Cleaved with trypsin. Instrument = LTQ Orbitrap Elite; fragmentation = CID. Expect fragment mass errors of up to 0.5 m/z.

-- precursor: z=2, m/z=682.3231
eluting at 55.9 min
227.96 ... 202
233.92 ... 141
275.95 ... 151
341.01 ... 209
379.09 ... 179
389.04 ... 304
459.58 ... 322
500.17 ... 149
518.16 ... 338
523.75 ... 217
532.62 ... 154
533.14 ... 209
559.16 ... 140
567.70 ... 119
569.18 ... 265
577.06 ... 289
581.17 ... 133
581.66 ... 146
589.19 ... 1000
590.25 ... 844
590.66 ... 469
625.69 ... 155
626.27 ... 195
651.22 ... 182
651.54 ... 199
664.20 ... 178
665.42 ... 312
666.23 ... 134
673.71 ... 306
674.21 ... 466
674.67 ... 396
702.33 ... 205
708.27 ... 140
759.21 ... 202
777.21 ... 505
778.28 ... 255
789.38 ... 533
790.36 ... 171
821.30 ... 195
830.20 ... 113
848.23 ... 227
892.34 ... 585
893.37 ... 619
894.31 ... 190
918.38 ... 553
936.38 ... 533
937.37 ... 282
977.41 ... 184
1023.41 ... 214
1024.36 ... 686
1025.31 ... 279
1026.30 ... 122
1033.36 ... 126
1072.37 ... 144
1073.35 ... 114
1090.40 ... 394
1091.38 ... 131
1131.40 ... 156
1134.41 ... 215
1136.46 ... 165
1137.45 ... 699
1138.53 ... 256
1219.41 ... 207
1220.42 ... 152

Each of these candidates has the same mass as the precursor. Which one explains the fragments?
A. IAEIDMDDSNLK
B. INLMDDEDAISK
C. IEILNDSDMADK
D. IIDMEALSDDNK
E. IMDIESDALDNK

B (INLMDDEDAISK). b and y ions matched to peaks: 4 for A, 12 for B, 2 for C, 4 for D and 1 for E.

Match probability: 0.99
Ion assignments: 233.92 -> y2, 533.14 -> y5, 777.21 -> y7, 389.04 -> y7²⁺, 892.34 -> y8, 1023.41 -> y9, 1136.46 -> y10, 625.69 -> y11²⁺, 227.96 -> b2, 341.01 -> b3, 702.33 -> b6, 569.18 -> b5-H2O, 559.16 -> a5, 673.71 -> precursor-H2O²⁺, 778.28 -> y7 isotope